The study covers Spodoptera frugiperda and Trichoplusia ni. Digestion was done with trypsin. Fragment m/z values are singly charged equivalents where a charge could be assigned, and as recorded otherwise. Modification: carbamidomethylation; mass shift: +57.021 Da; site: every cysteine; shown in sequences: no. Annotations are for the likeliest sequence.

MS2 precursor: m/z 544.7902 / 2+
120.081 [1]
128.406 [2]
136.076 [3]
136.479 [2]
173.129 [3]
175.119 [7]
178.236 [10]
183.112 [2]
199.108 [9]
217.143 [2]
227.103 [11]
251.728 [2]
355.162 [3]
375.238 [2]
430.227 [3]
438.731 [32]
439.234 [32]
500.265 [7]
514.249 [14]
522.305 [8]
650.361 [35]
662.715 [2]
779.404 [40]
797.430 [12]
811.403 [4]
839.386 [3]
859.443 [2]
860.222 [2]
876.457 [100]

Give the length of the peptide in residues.
Its length is 9 residues.

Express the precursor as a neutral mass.
M = (m/z − 1.00728) × 2 = 1087.566 Da.

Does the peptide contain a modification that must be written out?
Yes; acetylation on the N-terminus.

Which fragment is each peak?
{"175.119": "y1", "375.238": "y3", "522.305": "y4", "650.361": "y5", "779.404": "y6", "876.457": "y7", "438.731": "y7 2+", "199.108": "int PE-CO", "227.103": "int PE", "355.162": "int PEQ", "120.081": "immonium F", "439.234": "y7 2+ isotope"}

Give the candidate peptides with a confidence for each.
(+42.01)-AVPEQFSLR
Confidence in the match: secure, 99%
Lower-ranked matches: none

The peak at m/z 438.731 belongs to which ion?
Peak m/z 438.731 -> y7 2+: the last 7 residues (PEQFSLR), charge 2+.